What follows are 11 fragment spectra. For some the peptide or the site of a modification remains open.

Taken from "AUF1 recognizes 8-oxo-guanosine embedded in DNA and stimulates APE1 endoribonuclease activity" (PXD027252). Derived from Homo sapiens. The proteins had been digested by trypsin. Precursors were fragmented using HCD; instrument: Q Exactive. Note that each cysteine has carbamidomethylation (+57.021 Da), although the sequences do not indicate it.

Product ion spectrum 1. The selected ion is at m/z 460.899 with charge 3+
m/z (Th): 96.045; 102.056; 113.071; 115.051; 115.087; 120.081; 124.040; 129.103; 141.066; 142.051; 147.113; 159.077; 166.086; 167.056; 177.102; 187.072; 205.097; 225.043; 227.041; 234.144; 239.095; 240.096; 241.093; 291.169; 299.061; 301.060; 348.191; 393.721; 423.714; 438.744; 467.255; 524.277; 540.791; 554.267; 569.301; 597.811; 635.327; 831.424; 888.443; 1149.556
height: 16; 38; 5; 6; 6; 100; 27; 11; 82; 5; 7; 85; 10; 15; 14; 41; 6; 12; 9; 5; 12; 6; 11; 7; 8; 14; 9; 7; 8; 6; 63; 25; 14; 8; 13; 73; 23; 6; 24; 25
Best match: CLPVFENAAFGR
Posterior probability: 60%
Assignments: 635.327 [y(6)]; 1149.556 [b(10)]; 102.056 [E immonium]; 120.081 [F immonium]

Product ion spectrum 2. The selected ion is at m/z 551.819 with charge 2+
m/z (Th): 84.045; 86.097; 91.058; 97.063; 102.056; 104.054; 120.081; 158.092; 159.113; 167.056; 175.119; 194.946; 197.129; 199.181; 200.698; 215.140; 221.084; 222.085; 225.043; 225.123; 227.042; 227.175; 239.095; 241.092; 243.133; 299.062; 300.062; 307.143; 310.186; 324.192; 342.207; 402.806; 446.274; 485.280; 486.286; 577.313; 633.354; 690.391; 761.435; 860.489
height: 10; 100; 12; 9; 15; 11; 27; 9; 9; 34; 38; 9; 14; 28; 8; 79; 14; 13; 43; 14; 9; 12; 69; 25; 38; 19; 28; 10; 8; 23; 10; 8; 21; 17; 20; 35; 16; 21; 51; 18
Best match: ELVALMSAIR
Posterior probability: 99%
Assignments: 175.119 [y(1)]; 446.274 [y(4)]; 577.313 [y(5)]; 690.391 [y(6)]; 761.435 [y(7)]; 860.489 [y(8)]; 243.133 [b(2)]; 342.207 [b(3)]; 158.092 [y(1)-NH3]; 225.123 [b(2)-H2O]; 324.192 [b(3)-H2O]; 102.056 [a(1)]; 215.140 [a(2)]; 84.045 [E-H2O immonium]; 86.097 [L/I immonium]; 104.054 [M immonium]

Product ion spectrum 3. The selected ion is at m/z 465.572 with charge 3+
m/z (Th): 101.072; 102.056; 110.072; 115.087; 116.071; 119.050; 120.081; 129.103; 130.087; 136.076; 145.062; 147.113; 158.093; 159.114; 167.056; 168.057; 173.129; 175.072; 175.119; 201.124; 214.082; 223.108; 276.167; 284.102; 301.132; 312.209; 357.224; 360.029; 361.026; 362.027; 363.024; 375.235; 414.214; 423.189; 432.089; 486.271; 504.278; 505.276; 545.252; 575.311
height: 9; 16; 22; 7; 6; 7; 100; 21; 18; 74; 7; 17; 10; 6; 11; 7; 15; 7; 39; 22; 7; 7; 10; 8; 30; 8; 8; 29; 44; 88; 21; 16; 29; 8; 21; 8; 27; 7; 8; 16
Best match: YHLMQFAEVTR
Posterior probability: 99%
Assignments: 175.119 [y(1)]; 276.167 [y(2)]; 375.235 [y(3)]; 504.278 [y(4)]; 575.311 [y(5)]; 301.132 [b(2)]; 414.214 [b(3)]; 545.252 [b(4)]; 158.093 [y(1)-NH3]; 357.224 [y(3)-H2O]; 486.271 [y(4)-H2O]; 173.129 [int. VT-CO]; 201.124 [int. VT]; 101.072 [Q immonium]; 102.056 [E immonium]; 110.072 [H immonium]; 120.081 [F immonium]; 136.076 [Y immonium]

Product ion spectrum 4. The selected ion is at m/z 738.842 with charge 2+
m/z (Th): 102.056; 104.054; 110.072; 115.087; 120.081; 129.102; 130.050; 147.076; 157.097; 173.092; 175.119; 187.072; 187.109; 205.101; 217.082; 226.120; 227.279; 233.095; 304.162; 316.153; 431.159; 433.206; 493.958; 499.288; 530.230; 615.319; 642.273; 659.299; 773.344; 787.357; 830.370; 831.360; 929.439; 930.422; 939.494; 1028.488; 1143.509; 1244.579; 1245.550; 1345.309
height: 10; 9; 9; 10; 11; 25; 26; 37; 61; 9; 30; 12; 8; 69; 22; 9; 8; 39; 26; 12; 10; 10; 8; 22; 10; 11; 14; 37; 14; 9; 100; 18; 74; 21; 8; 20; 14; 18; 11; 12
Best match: TMTDVVGNPEEER
Posterior probability: 99%
Assignments: 175.119 [y(1)]; 304.162 [y(2)]; 433.206 [y(3)]; 659.299 [y(5)]; 773.344 [y(6)]; 830.370 [y(7)]; 929.439 [y(8)]; 1028.488 [y(9)]; 1244.579 [y(11)]; 233.095 [b(2)]; 642.273 [y(5)-NH3]; 431.159 [b(4)-H2O]; 530.230 [b(5)-H2O]; 205.101 [a(2)]; 129.102 [int. VG-CO]; 157.097 [int. VG]; 217.082 [int. TD]; 316.153 [int. TDV]; 102.056 [E immonium]; 104.054 [M immonium]

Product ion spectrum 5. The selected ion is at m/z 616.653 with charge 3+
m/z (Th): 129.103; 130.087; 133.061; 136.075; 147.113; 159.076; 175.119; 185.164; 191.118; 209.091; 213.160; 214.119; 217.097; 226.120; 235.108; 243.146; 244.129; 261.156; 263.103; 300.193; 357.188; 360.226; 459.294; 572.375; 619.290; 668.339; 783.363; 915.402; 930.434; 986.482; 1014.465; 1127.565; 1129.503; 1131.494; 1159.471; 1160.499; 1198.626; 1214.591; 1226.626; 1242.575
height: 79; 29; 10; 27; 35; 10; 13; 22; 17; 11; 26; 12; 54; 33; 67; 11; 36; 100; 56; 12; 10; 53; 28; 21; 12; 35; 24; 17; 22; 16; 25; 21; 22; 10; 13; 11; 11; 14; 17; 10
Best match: FDAERPVDCSVIVVNK
Posterior probability: 99%
Assignments: 147.113 [y(1)]; 261.156 [y(2)]; 360.226 [y(3)]; 459.294 [y(4)]; 572.375 [y(5)]; 263.103 [b(2)]; 619.290 [b(5)]; 930.434 [b(8)]; 129.103 [y(1)-H2O]; 130.087 [y(1)-NH3]; 243.146 [y(2)-H2O]; 244.129 [y(2)-NH3]; 235.108 [a(2)]; 185.164 [int. VI-CO]; 213.160 [int. VI]; 214.119 [int. VN]; 300.193 [int. SVI]; 357.188 [int. AER]

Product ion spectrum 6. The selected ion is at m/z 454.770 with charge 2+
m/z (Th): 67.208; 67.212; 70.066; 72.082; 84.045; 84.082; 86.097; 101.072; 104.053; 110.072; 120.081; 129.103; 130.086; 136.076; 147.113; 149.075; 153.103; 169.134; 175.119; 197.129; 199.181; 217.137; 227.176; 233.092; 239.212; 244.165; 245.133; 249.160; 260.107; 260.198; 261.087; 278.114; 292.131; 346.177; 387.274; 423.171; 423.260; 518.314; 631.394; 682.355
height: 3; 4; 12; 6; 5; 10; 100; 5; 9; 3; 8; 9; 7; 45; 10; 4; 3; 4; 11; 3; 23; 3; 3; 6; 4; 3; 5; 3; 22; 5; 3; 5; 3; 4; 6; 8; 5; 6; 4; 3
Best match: LIMQYLK
Posterior probability: 85%
Assignments: 147.113 [y(1)]; 260.198 [y(2)]; 423.260 [y(3)]; 682.355 [y(5)]; 227.176 [b(2)]; 129.103 [y(1)-H2O]; 130.086 [y(1)-NH3]; 199.181 [a(2)]; 217.137 [int. IM-CO]; 245.133 [int. IM]; 260.107 [int. MQ]; 292.131 [int. QY]; 423.171 [int. MQY]; 84.045 [Q-NH3 immonium]; 84.082 [K-NH3 immonium]; 86.097 [L/I immonium]; 101.072 [Q immonium]; 104.053 [M immonium]; 136.076 [Y immonium]

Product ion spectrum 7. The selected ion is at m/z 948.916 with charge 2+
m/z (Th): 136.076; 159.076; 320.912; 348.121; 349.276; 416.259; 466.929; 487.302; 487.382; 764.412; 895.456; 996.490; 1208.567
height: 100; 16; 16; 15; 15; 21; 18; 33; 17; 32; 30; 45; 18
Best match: SAYDSTM[Oxidation]ETMNYAQIR
Posterior probability: 90%
Assignments: 416.259 [y(3)]; 487.302 [y(4)]; 764.412 [y(6)]; 895.456 [y(7)]; 996.490 [y(8)]; 159.076 [b(2)]; 136.076 [Y immonium]

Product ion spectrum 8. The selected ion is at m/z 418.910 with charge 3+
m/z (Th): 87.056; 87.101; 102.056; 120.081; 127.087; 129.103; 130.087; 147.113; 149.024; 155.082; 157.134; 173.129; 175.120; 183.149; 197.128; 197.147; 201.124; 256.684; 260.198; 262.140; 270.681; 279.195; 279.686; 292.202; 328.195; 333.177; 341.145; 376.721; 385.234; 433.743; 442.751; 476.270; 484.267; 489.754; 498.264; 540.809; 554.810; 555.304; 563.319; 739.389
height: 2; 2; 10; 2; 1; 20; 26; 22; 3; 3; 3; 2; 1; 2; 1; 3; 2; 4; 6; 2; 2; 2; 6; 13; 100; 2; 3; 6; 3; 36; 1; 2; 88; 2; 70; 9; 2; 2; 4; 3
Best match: none found

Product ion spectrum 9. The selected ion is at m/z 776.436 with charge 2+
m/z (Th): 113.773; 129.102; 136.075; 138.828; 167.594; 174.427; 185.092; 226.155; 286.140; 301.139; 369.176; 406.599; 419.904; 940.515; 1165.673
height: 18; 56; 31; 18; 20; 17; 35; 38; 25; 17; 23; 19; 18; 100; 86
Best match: KEGSLPRPSAGLPSR
Posterior probability: 60%
Assignments: 940.515 [y(9)]

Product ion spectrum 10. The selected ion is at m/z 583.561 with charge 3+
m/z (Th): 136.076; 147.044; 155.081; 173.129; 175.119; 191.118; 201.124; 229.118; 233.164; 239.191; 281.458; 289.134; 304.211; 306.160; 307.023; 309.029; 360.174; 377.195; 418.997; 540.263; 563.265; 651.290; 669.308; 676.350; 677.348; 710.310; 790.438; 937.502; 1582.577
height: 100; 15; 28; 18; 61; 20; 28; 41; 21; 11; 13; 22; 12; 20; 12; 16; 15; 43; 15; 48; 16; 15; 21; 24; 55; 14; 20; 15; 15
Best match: unknown

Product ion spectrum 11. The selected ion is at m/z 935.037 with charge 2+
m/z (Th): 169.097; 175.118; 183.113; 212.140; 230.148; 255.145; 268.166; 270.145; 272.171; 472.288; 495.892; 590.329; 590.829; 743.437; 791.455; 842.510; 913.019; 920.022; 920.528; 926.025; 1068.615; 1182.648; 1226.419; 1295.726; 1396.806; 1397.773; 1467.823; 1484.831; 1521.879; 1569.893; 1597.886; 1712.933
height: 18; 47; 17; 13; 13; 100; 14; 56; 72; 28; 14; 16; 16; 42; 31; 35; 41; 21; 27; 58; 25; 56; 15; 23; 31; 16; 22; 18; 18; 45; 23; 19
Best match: LSSPATLNSRVATVSLPR
Posterior probability: 90%
Assignments: 175.118 [y(1)]; 272.171 [y(2)]; 472.288 [y(4)]; 743.437 [y(7)]; 842.510 [y(8)]; 791.455 [y(15)^2+]; 1397.773 [b(14)]; 1597.886 [b(16)]; 255.145 [y(2)-NH3]; 1068.615 [y(10)-NH3]; 1182.648 [y(11)-NH3]; 1467.823 [y(14)-NH3]; 183.113 [b(2)-H2O]; 270.145 [b(3)-H2O]; 590.329 [b(12)-H2O^2+]; 1569.893 [a(16)]; 926.025 [parent-H2O^2+]; 169.097 [int. PA]; 590.829 [b(12)-H2O^2+ M+1]